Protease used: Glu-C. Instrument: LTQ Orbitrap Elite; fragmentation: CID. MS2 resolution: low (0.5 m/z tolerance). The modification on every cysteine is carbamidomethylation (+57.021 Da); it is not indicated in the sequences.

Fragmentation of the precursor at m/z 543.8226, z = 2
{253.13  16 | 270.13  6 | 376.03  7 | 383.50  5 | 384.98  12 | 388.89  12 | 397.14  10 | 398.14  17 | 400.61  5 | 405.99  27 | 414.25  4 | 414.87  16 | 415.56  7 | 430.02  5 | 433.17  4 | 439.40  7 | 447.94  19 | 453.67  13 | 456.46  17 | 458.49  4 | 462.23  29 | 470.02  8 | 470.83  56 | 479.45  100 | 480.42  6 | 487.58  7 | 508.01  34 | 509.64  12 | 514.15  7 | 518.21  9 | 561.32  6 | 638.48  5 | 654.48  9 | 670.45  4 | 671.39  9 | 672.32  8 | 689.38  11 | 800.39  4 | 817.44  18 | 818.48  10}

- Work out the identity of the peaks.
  [(433.17, "y3 +REE"), (561.32, "y4 +K"), (689.38, "y5 +Q"), (817.44, "y6 +K"), (487.58, "y7++ +R"), (270.13, "b2 +IR"), (398.14, "b3 +K"), (654.48, "b5 +QK"), (405.99, "b6++ +R"), (671.39, "y5-H2O"), (800.39, "y6-NH3"), (253.13, "b2-NH3"), (818.48, "y6 isotope")]

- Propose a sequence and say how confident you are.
    IRKQKREE (very strong, 99%)

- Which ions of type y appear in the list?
  y3, y4, y5, y6 and y7.

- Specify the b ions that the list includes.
  b2, b3, b5 and b6.

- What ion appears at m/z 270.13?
  Peak m/z 270.13 -> b2: the first 2 residues (IR), charge 1+.

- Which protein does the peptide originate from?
  Importin subunit alpha-1 (cut15, O14063), residues 38 to 45; the same sequence is also encoded elsewhere (other genes: 1).